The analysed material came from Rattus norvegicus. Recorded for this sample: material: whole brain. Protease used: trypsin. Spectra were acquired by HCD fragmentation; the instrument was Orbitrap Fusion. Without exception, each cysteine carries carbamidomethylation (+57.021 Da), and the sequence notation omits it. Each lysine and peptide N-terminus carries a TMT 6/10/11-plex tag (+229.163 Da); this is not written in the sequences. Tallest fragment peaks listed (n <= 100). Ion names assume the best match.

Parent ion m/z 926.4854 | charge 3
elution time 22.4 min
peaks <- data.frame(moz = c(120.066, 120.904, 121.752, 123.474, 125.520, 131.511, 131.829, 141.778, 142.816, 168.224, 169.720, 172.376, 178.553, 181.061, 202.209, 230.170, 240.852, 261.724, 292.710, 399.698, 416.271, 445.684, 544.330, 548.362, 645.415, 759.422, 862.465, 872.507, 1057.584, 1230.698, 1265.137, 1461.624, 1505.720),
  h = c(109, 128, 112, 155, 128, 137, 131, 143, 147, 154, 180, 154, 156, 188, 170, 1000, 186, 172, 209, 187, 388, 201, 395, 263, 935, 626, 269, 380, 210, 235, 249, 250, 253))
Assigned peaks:
y3	548.36
y4	645.42
b2	416.27
b3	544.33
b5	759.42
b6	872.51
b8	1057.58
intact tag	230.17
Call: SVQTNLGQNQGSSSQNTATPTAK
Est. probability: 90%
Mods: only the fixed ones
Calculated monoisotopic mass: 2776.4357 Da
Mass error: -0.5 ppm
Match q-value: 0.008
Organism: Rattus norvegicus